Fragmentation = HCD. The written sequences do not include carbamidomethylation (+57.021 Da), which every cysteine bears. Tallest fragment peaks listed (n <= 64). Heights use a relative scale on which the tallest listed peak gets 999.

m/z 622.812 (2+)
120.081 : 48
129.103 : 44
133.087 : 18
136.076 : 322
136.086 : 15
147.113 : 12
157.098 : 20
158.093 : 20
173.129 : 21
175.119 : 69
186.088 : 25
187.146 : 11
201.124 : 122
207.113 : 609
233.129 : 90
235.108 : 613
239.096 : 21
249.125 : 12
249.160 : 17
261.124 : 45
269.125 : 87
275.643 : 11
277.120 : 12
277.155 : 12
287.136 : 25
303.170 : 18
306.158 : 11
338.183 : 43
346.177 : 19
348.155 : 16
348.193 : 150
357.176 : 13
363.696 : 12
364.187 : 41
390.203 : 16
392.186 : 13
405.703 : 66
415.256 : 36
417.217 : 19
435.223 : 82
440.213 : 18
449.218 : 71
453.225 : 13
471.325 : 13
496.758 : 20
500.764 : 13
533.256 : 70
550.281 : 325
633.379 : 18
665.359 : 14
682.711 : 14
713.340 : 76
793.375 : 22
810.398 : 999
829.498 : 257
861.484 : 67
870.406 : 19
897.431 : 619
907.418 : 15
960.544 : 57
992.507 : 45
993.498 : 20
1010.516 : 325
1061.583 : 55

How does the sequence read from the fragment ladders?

The neutral mass calculated from the precursor m/z 622.812 and charge 2+ is 1243.609 Da.

Take water plus a proton (19.018) as the start and read the y series from the C-terminus:
y1 175.119: +156.101 = R
y2 306.158: +131.039 = M
y3 453.225: +147.067 = F
y4 550.281: +97.056 = P
y5 713.340: +163.059 = Y
y6 810.398: +97.058 = P
y7 897.431: +87.033 = S
y8 1010.516: +113.085 = L/I
Last y -> MH+ (whole peptide): 234.10 = a mass that would fit A + Y, or F + S, or H + P

b series, N-terminal residue first, counted from a proton (1.007):
b2 235.108: +234.101 = a mass that would fit A + Y, or F + S, or H + P
b3 348.193: +113.085 = L/I
b4 435.223: +87.030 = S

Sequence with mass gaps: [gap 234.101]LSPYPFMR. Any L could be I.

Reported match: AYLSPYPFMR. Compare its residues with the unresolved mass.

AY weighs 234.100, for the gap of 234.101.
Its calculated mass is 1243.606 Da, and the precursor gives 1243.609.

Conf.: near certain
Explained peaks:
120.08	F immonium
136.08	Y immonium
158.09	y1-NH3
173.13	int. LS-CO
175.12	y1
201.12	int. LS
207.11	a2
233.13	int. PY-CO
235.11	b2
249.16	int. YL-CO
261.12	int. PY
277.16	int. YL
306.16	y2
346.18	int. YLS-H2O
348.16	int. SPY
348.19	b3
357.18	y5²⁺
364.19	int. YLS
405.70	y6²⁺
417.22	b4-H2O
435.22	b4
440.21	y7-H2O²⁺
449.22	y7²⁺
453.23	y3
496.76	y8-H2O²⁺
533.26	y4-NH3
550.28	y4
713.34	y5
793.38	y6-NH3
810.40	y6
897.43	y7
992.51	y8-H2O
1010.52	y8